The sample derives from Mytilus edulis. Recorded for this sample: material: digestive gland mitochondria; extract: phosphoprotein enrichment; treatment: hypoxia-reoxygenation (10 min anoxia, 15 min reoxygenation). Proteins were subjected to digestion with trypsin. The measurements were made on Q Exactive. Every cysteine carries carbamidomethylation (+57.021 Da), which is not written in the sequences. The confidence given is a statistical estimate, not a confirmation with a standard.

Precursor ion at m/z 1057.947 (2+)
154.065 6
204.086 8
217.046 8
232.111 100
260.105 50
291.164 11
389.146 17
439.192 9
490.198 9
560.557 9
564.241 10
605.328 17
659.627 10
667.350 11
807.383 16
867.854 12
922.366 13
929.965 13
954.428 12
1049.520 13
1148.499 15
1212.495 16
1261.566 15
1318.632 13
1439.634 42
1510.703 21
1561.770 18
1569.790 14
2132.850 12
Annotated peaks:
a2	232.111
b2	260.105
y3	291.164
b3	389.146
b4	490.198
y6	605.328
y8	807.383
y9	954.428
y11-CH4SO	1148.499
y11	1212.495
y14	1439.634
Best candidate: CVETGEGGLEEM(+15.99)SDSLNGSK (prob. 0.90)
Modifications: oxidation on M12
Calculated mass: 2113.8780 Da
Share of listed intensity explained: 59%
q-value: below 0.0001
Species: Mytilus edulis
Residues whose order the peaks leave open: C1-V2, G5-E6, G7-L9, S13-D14, S15-N17, G18-K20